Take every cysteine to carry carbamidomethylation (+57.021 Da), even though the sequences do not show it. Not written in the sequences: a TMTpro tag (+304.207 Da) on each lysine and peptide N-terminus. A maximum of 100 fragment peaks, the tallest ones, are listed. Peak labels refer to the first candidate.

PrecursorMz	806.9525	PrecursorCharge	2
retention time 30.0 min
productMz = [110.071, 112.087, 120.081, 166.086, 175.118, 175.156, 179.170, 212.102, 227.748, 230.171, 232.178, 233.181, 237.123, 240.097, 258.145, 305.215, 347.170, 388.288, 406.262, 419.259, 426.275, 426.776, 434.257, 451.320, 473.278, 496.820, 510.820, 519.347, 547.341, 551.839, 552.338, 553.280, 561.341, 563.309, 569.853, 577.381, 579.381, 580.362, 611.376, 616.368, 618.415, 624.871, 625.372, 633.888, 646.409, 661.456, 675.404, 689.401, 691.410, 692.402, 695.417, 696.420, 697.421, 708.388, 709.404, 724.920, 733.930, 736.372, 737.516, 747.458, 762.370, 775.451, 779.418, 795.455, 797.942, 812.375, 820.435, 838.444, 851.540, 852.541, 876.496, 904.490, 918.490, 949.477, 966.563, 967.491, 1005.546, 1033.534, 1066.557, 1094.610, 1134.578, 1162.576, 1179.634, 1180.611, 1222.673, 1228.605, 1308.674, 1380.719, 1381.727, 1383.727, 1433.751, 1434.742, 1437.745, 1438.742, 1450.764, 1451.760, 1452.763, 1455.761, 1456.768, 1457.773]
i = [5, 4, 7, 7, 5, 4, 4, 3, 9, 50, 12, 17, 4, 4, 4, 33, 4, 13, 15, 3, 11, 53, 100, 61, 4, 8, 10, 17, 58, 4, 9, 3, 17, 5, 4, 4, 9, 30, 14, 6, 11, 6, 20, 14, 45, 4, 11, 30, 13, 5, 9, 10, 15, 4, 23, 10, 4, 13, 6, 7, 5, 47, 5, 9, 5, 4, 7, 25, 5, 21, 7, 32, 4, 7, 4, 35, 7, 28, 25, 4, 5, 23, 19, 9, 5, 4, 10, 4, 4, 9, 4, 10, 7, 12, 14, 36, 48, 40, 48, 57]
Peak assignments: 451.320: y1 +K; 580.362: y2 +E; 709.404: y3 +E; 838.444: y4 +E; 967.491: y5 +E; 1066.557: y6 +V; 1179.634: y7 +I; 434.257: b1 +E; 547.341: b2 +I; 646.409: b3 +V; 775.451: b4 +E; 904.490: b5 +E; 1033.534: b6 +E; 1162.576: b7 +E; 820.435: y4-H2O; 949.477: y5-H2O; 406.262: a1; 519.347: a2; 618.415: a3; 747.458: a4; 876.496: a5; 1005.546: a6; 1134.578: a7; 797.942: precursor-H2O++; 305.215: cleaved tag
Putative IDs: {"EIVEEEEK": "99%"}
Formula: C58[13C]14H119N11[15N]4O25 | Theoretical neutral mass: 1611.8853 Da | Precursor mass error: +3.2 ppm | Cleavages seen: 7 of 7 | Taxon: Homo sapiens | Neutral mass: 1611.890 Da | Stretches of unproven order: none

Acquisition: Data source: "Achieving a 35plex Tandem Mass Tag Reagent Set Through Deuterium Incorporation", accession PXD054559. The material is from Homo sapiens. Sample conditions: material: cells. The peptides come from proteins digested with trypsin. Fragmentation was carried out by HCD.